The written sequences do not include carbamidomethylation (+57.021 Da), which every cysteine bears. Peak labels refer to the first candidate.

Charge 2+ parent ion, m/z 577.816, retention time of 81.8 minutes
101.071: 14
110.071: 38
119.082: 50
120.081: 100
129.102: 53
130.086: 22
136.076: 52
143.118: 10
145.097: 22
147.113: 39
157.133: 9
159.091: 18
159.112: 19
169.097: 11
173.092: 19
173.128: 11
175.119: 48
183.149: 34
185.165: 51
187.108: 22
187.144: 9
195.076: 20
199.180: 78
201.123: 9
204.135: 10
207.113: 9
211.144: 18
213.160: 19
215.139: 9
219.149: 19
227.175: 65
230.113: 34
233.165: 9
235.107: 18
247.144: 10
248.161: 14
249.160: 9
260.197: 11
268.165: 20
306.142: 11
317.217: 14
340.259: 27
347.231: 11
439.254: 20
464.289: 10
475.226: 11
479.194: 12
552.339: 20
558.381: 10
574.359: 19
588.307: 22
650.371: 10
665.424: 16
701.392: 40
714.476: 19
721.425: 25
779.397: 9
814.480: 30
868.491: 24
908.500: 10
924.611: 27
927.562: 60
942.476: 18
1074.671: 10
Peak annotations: 120.081 -> immonium F; 129.102 -> y1-H2O; 136.076 -> immonium Y; 185.165 -> a2; 147.113 -> y1; 130.086 -> y1-NH3; 187.108 -> y2-NH3; 213.160 -> b2; 159.091 -> immonium W; 942.476 -> y7; 317.217 -> y3; 479.194 -> int YEW; 464.289 -> y4; 650.371 -> y5; 204.135 -> y2; 779.397 -> y6
Candidate: VLYEWFLGK
P(correct): 0.99
Not ruled out: none
Formula: C59H83N11O13
Monoisotopic mass: 1153.6172 Da
Share of listed intensity explained: 30%
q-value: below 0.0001
Protein: Jerky protein homolog (JRK, O75564)
Protein positions: 92-100
Taxon: Homo sapiens
Observed mass: 1153.617 Da

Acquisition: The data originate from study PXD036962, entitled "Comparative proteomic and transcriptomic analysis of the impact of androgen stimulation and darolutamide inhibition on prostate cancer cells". The biological material was derived from Homo sapiens. The sample: strain: VCaP; material: prostate cancer cell line. Digest: trypsin. Acquisition: HCD on Q Exactive Plus.